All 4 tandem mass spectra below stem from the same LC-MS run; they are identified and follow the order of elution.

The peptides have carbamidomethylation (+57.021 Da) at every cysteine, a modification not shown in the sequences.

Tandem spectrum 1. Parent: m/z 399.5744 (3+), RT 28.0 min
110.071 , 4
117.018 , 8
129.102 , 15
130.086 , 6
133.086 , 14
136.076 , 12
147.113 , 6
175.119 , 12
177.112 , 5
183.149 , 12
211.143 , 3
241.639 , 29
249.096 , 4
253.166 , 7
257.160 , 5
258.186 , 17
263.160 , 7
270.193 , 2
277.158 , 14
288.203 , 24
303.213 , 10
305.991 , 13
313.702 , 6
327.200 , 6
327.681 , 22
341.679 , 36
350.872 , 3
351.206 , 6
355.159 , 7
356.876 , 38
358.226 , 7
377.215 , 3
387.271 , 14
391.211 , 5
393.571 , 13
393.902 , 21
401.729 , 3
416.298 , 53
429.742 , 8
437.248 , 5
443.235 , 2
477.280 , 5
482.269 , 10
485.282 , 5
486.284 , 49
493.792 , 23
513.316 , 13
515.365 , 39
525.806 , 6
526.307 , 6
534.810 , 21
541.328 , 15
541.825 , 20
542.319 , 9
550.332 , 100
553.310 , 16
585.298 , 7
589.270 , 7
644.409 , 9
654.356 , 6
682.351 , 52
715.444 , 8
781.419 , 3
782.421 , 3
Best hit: PLRDAEVLRK
Confidence in the match: 99%
Runners-up: none
Precursor mass error: -1.9 ppm; Bonds covered: 8 of 9; Protein: Annexin A11 (ANXA11, P50995); Residues whose order the peaks leave open: R3-D4
Peak labels: 129.102: y1-H2O; 130.086: y1-NH3; 147.113: y1; 175.119: b3-H2O^2; 183.149: a2; 211.143: b2; 241.639: b4^2; 258.186: y4^2; 270.193: int. LR; 277.158: b5^2; 303.213: y2; 313.702: y5-H2O^2; 341.679: b6^2; 358.226: y6^2; 391.211: b7^2; 393.571: parent-H2O^3; 393.902: parent-NH3^3; 416.298: y3; 482.269: b4; 485.282: y8-NH3^2; 493.792: y8^2; 515.365: y4; 525.806: b9^2; 526.307: b9^2 iso1; 541.328: y9-H2O^2; 541.825: y9-H2O^2 iso1; 550.332: y9^2; 553.310: b5; 644.409: y5; 654.356: a6; 682.351: b6; 715.444: y6; 781.419: b7; 782.421: b7 iso1

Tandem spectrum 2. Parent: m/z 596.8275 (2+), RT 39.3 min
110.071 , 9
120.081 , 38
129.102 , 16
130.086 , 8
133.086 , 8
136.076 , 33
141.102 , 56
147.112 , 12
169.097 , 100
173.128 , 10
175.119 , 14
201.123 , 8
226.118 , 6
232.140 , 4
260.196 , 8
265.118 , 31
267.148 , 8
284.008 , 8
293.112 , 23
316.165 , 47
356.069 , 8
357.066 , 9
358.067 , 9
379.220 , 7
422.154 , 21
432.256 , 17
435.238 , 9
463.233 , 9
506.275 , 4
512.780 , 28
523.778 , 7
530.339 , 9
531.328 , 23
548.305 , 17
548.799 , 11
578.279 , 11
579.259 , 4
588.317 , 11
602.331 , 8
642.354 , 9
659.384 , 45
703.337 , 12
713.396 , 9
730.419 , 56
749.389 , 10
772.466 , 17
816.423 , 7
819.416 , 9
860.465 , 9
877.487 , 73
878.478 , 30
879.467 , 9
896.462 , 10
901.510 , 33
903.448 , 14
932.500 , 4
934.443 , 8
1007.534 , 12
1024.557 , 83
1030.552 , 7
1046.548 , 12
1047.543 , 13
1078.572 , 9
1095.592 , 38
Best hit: PAFFAERLNK
Confidence in the match: 99%
Runners-up: none
Precursor mass error: +0.3 ppm; Bonds covered: 9 of 9; Protein: Annexin A11 (ANXA11, P50995); Residues whose order the peaks leave open: none
Peak labels: 120.081: immonium F; 129.102: y1-H2O; 130.086: y1-NH3; 141.102: a2; 147.112: y1; 169.097: b2; 316.165: b3; 435.238: a4; 463.233: b4; 512.780: y8^2; 523.778: b9^2; 530.339: y4; 548.305: y9^2; 588.317: parent-NH3^2; 642.354: y5-NH3; 659.384: y5; 713.396: y6-NH3; 730.419: y6; 819.416: b7; 860.465: y7-NH3; 877.487: y7; 932.500: b8; 1007.534: y8-NH3; 1024.557: y8; 1046.548: b9; 1047.543: b9 iso1; 1078.572: y9-NH3; 1095.592: y9

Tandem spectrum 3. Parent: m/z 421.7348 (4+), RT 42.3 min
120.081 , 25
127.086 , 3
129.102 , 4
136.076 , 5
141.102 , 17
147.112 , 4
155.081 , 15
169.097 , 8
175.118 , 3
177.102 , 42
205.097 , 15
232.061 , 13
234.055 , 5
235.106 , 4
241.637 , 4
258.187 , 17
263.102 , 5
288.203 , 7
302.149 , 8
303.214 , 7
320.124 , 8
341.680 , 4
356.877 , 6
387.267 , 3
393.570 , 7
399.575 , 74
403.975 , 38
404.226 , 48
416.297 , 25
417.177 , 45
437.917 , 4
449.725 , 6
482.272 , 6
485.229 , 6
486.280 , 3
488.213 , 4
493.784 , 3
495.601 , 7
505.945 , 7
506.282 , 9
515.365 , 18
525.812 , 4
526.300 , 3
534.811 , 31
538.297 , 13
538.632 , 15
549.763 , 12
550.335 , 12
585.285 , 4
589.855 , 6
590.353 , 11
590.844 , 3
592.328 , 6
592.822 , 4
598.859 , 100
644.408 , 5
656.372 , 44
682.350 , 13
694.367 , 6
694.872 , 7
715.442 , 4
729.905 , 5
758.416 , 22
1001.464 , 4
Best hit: APGFDPLRDAEVLRK
Confidence in the match: 99%
Runners-up: none
Precursor mass error: -0.2 ppm; Bonds covered: 12 of 14; Protein: Annexin A11 (ANXA11, P50995); Residues whose order the peaks leave open: L7-D9
Peak labels: 120.081: immonium F; 127.086: int. PG-CO; 129.102: y1-H2O; 141.102: a2; 147.112: y1; 155.081: int. PG; 169.097: b2; 177.102: int. GF-CO; 205.097: int. GF; 235.106: int. FD-CO; 258.187: y4^2; 263.102: int. FD; 302.149: int. PGF; 303.214: y2; 320.124: int. GFD; 399.575: y10^3; 403.975: y14^4; 404.226: y14^4 iso1; 416.297: y3; 417.177: int. PGFD; 437.917: y11^3; 482.272: int. DPLR; 488.213: b5; 505.945: y13^3; 506.282: y13^3 iso1; 515.365: y4; 538.297: y14^3; 538.632: y14^3 iso1; 550.335: y9^2; 585.285: b11^2; 589.855: y10-H2O^2; 598.859: y10^2; 644.408: y5; 656.372: y11^2; 682.350: b13-H2O^2; 715.442: y6; 729.905: y12^2; 758.416: y13^2

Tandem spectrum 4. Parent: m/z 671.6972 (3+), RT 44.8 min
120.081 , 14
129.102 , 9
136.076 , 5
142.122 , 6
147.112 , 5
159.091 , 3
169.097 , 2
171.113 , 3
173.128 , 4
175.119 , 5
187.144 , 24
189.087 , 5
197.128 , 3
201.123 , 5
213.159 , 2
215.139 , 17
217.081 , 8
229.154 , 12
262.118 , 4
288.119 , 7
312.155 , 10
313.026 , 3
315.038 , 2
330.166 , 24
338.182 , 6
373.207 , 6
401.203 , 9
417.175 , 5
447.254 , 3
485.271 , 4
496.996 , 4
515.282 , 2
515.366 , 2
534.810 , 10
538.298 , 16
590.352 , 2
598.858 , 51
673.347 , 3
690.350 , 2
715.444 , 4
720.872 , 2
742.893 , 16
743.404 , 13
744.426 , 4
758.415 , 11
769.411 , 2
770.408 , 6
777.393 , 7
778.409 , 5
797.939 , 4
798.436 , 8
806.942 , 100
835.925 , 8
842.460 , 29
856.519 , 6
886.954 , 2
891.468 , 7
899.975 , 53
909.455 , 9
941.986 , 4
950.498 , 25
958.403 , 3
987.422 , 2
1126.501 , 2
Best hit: ITDAPGFDPLRDAEVLRK
Confidence in the match: 99%
Runners-up: none
Precursor mass error: +0.3 ppm; Bonds covered: 9 of 17; Protein: Annexin A11 (ANXA11, P50995); Residues whose order the peaks leave open: G6-D8, P9-D12, A13-E14, V15-R17
Peak labels: 120.081: immonium F; 129.102: y1-H2O; 147.112: y1; 169.097: int. AP; 187.144: a2; 189.087: int. TD-CO; 197.128: b2-H2O; 213.159: int. VL; 215.139: b2; 217.081: int. TD; 288.119: int. TDA; 312.155: b3-H2O; 330.166: b3; 373.207: a4; 401.203: b4; 417.175: int. PGFD; 515.366: y4; 598.858: y10^2; 715.444: y6; 758.415: y13^2; 797.939: y14-H2O^2; 798.436: y14-NH3^2; 806.942: y14^2; 842.460: y15^2; 891.468: y16-NH3^2; 899.975: y16^2; 941.986: y17-NH3^2; 950.498: y17^2

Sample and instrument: The sample is from Homo sapiens. Dissociation method: HCD.